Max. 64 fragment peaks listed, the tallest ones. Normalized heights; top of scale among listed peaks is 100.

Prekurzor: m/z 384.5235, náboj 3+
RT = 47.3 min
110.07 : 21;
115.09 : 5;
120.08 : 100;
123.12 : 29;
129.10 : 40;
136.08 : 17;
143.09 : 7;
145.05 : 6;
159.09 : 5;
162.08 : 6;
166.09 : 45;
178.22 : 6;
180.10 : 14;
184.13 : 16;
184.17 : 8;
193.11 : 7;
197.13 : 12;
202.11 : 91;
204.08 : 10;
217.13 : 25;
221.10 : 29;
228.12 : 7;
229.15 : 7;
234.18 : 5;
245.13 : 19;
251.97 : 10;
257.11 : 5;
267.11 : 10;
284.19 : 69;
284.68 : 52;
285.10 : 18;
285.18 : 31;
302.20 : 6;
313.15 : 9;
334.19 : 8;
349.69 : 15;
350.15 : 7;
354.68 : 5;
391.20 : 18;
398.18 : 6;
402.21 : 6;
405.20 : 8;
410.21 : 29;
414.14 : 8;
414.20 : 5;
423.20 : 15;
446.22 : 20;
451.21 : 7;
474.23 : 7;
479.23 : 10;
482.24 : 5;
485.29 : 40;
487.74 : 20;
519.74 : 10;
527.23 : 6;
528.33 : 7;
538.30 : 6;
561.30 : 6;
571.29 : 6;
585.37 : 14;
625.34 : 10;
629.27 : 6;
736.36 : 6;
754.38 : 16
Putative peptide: IM(ox)HESKPFF (almost certain, 99%)
Molecular formula: C54H78N12O14S | Error: +0.5 ppm | Cleavages seen: 8 of 8 | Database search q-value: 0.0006 | Organism: Homo sapiens | Measured neutral mass: 1150.549 Da | Residues the ladder does not order: none
Fragment ions: imm(H) 110.07; imm(F) 120.08; y1 166.09; b2-CH4SO 197.13; y2 313.15; b3-CH4SO 334.19; b3 398.18; y3 410.21; M(ox)HE internal 414.14; y7^2 446.22; HESK internal 482.24; y8-CH4SO^2 487.74; y8^2 519.74; b4 527.23; y4 538.30; y5 625.34; y6-H2O 736.36; y6 754.38

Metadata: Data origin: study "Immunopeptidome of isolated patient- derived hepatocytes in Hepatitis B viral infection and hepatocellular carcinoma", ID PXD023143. Taxonomy: Homo sapiens. No protease was added before measurement. Run on Orbitrap Fusion Lumos, fragmented with HCD.